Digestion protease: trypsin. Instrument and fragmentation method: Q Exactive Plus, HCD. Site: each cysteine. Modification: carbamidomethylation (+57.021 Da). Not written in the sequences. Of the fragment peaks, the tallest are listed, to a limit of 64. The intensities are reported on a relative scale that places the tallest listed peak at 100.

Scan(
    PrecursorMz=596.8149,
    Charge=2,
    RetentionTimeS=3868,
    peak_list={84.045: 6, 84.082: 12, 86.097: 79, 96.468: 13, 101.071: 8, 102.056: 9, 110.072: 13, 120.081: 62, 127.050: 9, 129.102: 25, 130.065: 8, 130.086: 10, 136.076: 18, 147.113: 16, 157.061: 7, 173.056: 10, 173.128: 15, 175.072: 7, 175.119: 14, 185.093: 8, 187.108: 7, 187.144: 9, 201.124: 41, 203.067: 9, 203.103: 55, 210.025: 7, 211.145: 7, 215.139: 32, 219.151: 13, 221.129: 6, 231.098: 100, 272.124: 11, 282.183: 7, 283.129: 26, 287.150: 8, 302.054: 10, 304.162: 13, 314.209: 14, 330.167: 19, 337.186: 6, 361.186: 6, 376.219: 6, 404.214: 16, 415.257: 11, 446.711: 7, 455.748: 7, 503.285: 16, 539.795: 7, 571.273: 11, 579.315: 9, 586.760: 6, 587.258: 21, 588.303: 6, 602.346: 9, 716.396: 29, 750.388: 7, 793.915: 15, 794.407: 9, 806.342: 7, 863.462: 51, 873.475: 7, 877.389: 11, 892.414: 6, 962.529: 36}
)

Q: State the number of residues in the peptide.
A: Length: 11 residues.

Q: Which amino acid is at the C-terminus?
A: Residue: lysine (K).

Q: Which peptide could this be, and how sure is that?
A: TEVFNVVGAEK 0.99

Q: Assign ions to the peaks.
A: 147.113 -> y1, 404.214 -> y4, 503.285 -> y5, 602.346 -> y6, 716.396 -> y7, 863.462 -> y8, 962.529 -> y9, 231.098 -> b2, 330.167 -> b3, 129.102 -> y1-H2O, 130.086 -> y1-NH3, 203.103 -> a2, 588.303 -> precursor-NH3++, 361.186 -> VFN internal, 84.045 -> imm E-H2O, 84.082 -> imm K-NH3, 102.056 -> imm E, 120.081 -> imm F

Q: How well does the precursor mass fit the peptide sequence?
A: The m/z calculates to 596.8141, so the error is +1.4 ppm.

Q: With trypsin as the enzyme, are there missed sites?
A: The peptide contains none.